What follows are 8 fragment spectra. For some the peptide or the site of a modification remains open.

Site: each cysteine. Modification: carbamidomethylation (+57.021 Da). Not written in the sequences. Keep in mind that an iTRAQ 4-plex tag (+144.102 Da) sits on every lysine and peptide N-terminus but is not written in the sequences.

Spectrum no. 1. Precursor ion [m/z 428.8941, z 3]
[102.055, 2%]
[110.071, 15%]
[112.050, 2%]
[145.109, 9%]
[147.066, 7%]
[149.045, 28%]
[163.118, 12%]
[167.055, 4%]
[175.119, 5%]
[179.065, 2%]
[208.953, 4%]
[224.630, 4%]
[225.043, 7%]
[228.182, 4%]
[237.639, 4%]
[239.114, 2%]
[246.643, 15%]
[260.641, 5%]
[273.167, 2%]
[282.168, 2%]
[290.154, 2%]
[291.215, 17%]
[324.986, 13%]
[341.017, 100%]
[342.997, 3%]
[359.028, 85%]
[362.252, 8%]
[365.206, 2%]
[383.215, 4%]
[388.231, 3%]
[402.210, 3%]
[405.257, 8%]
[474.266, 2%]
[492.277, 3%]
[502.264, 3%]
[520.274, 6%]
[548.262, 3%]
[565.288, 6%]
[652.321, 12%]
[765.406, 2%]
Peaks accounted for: 110.07 (immonium H), 652.32 (y4), 145.11 (tag ion), 520.27 (b3), 260.64 (b3²⁺), 175.12 (y1), 383.22 (b2), 492.28 (a3), 502.26 (y7²⁺), 282.17 (b1), 765.41 (y5), 365.21 (b2-H2O)
Top hit: HTHIYQWR
Reliability: favoured

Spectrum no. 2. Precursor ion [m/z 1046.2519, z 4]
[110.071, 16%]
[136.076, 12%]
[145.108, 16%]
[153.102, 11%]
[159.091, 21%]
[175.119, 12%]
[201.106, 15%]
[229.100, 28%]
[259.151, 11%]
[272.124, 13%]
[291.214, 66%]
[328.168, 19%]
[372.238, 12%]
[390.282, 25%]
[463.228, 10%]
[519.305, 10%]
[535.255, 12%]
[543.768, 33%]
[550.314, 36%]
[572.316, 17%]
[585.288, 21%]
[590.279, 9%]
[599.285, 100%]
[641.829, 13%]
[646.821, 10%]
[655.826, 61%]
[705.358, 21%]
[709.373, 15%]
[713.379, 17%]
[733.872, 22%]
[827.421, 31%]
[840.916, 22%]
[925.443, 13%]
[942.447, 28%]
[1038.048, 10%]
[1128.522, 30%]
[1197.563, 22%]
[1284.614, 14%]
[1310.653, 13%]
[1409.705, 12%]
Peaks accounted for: 599.29 (b10²⁺), 291.21 (y1), 655.83 (b11²⁺), 550.31 (y3), 827.42 (y5), 1128.52 (y7), 229.10 (internal PM), 942.45 (y6), 390.28 (y2), 1197.56 (b10), 733.87 (b13²⁺), 840.92 (b15²⁺), 159.09 (immonium W), 705.36 (b12²⁺), 328.17 (internal PMV), 572.32 (b4), 713.38 (y4), 145.11 (tag ion), 110.07 (immonium H), 709.37 (b5), 201.11 (internal PM-CO), 1284.61 (y9), 1310.65 (b11), 272.12 (internal GVD), 925.44 (b7), 372.24 (b2), 136.08 (immonium Y), 535.26 (b9²⁺), 1409.71 (b12), 463.23 (b7²⁺), 646.82 (b11-H2O²⁺), 590.28 (b10-H2O²⁺)
Top hit: VQAEHSESGQLVGVDLSTGEPMVAAEMGVWDNYCVK selected as M+1
Reliability: secure
Residues the ladder does not order: V1-Q2, A3-E4, S6-E7, S8-G9, V14-D15, L16-M27, G28-V29

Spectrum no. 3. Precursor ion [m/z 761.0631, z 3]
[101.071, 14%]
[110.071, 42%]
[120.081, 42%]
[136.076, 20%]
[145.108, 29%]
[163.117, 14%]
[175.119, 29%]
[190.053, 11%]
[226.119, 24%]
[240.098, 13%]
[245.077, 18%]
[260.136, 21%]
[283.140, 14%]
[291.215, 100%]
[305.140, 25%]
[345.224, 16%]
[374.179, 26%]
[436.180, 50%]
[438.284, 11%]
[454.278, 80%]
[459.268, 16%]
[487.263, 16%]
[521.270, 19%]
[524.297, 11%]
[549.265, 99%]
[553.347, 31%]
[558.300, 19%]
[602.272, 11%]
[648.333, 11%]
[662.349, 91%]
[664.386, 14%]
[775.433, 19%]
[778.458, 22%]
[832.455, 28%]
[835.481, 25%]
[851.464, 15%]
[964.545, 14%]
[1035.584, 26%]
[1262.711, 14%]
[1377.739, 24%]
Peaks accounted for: 291.22 (y1), 549.27 (b3), 662.35 (b4), 454.28 (y2), 436.18 (b2), 553.35 (y3), 145.11 (tag ion), 832.46 (b6), 305.14 (b1), 835.48 (y6), 226.12 (internal PQ), 778.46 (y5), 136.08 (immonium Y), 775.43 (b5), 521.27 (a3), 245.08 (internal DE), 283.14 (internal QGP), 101.07 (immonium Q)
Top hit: CMILIGIDEEQGPQVYK
Reliability: secure
Residues the ladder does not order: I7-Q11, P13-Q14

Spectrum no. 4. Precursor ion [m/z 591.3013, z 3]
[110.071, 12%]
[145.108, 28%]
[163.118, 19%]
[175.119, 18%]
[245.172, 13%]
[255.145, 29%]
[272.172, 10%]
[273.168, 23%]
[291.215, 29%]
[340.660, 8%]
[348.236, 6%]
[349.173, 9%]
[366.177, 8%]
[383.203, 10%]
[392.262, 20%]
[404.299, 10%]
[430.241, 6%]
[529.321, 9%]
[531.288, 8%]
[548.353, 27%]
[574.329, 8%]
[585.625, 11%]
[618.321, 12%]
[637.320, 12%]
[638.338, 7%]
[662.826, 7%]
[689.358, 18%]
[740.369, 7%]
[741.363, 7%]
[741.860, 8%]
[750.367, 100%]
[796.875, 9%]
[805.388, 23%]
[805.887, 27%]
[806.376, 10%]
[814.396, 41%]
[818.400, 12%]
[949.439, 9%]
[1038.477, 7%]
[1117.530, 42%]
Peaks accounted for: 750.37 (y14²⁺), 1117.53 (y11), 255.15 (y2-NH3), 145.11 (tag ion), 273.17 (b1), 689.36 (y7), 175.12 (y1), 245.17 (a1), 637.32 (y12²⁺), 618.32 (y6), 818.40 (y8), 585.63 (precursor-NH3³⁺), 272.17 (y2), 383.20 (internal PER), 949.44 (y9), 531.29 (y5), 741.86 (b13-H2O²⁺), 638.34 (b4-NH3), 741.36 (y14-H2O²⁺), 662.83 (b11-H2O²⁺), 430.24 (y4)
Top hit: QPERPAMEASTASPR
Reliability: secure
Residues the ladder does not order: P2-E3, P5-A6, A12-S13

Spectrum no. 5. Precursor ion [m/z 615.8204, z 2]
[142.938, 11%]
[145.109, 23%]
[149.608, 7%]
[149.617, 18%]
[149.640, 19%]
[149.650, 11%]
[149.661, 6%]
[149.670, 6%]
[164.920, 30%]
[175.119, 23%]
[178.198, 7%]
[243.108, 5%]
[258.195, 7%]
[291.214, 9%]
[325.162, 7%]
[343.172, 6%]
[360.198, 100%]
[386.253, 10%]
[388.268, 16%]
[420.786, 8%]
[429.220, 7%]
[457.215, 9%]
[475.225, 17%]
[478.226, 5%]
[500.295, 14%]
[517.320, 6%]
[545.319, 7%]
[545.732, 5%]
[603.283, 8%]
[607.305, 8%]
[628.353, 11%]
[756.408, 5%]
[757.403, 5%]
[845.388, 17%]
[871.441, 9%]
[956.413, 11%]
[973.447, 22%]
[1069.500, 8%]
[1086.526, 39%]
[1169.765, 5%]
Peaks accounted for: 360.20 (y3), 175.12 (y1), 145.11 (tag ion), 973.45 (y8), 845.39 (y7), 475.23 (y4), 500.30 (b3), 628.35 (b4), 956.41 (y8-NH3), 386.25 (b2), 871.44 (b6), 457.22 (y4-H2O), 603.28 (y5), 607.31 (precursor-NH3²⁺), 258.20 (b1), 343.17 (y3-NH3), 756.41 (b5), 243.11 (internal QN)
Top hit: LQNQQN[+0.9840]GQR
Reliability: secure
Residues the ladder does not order: G7-Q8

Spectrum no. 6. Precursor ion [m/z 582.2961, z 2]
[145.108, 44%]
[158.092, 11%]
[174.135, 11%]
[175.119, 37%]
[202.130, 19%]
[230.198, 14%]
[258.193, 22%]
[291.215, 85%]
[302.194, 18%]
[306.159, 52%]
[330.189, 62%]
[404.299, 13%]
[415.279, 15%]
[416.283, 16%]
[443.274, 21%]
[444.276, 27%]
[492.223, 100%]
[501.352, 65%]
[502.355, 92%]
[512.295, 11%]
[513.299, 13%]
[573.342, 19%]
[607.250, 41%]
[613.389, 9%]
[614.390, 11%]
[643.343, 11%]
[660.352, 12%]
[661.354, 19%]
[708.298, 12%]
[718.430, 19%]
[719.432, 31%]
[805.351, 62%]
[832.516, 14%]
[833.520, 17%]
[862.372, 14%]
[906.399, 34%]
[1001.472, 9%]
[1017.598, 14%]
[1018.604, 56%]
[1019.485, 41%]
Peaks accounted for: 492.22 (y4), 805.35 (y7), 306.16 (y2), 145.11 (tag ion), 607.25 (y5), 175.12 (y1), 906.40 (y8), 258.19 (b1), 230.20 (a1), 708.30 (y6), 158.09 (y1-NH3)
Top hit: LTPTN[+0.9840]GEMR
Reliability: secure
Residues the ladder does not order: G6-E7

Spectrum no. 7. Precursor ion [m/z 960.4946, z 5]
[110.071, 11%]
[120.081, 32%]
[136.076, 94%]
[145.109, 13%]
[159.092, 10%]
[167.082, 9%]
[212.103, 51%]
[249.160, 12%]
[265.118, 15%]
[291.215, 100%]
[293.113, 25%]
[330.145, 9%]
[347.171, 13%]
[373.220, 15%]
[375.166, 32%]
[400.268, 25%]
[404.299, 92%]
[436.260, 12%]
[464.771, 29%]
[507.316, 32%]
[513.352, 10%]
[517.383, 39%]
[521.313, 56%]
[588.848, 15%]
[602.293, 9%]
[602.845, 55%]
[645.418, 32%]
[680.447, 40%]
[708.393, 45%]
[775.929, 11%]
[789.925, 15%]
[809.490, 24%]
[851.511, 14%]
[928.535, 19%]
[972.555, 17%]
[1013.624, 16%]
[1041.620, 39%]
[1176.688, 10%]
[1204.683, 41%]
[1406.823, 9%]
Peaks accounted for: 291.22 (y1), 136.08 (immonium Y), 404.30 (y2), 521.31 (b7²⁺), 602.85 (b8²⁺), 212.10 (internal PN), 708.39 (b10²⁺), 1204.68 (b8), 680.45 (y4), 517.38 (y3), 1041.62 (b7), 120.08 (immonium F), 645.42 (b3), 375.17 (internal YPN), 464.77 (b6²⁺), 293.11 (internal YE), 809.49 (y5), 928.54 (b6), 972.56 (y6), 1013.62 (a7), 265.12 (internal YE-CO), 373.22 (b2), 789.93 (b11²⁺), 145.11 (tag ion), 436.26 (b5²⁺), 110.07 (immonium H), 1176.69 (a8), 159.09 (immonium W), 602.29 (internal PNYLN)
Top hit: LDKPEGLYPNYLNPSSGQWGQHHVSVGGLGDSFYEYLLK selected as M+1
Reliability: probable
Residues the ladder does not order: L1-D2, P4-E5, P9-N10, L12-F33

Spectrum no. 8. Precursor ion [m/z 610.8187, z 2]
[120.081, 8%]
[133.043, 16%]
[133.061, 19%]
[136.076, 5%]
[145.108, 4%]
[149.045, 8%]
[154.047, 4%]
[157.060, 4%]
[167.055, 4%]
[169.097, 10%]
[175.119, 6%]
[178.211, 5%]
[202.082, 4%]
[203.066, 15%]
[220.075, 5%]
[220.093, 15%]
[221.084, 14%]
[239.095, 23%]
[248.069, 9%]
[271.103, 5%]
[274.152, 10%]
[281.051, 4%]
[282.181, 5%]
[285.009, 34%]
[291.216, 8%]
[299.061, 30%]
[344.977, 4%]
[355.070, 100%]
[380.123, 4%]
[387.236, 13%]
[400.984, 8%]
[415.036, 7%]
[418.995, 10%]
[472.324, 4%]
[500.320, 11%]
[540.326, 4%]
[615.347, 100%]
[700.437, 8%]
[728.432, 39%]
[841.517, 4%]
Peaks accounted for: 615.35 (b4), 728.43 (b5), 133.06 (y1), 133.04 (immonium C(cam)), 203.07 (y2-NH3), 220.09 (y2), 387.24 (b2), 500.32 (b3), 274.15 (b1), 248.07 (internal CS), 700.44 (a5), 220.08 (internal CS-CO), 841.52 (b6), 145.11 (tag ion), 380.12 (y3), 472.32 (a3), 202.08 (y2-H2O)
Top hit: ELLDLLCSN
Reliability: secure
Residues the ladder does not order: none

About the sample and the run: The specimen is from Mus musculus. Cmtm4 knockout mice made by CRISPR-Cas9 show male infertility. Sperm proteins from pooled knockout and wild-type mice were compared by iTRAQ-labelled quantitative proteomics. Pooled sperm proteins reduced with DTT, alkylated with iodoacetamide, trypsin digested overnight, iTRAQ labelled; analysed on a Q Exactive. Proteolysis: trypsin. For these measurements the instrument was Q Exactive.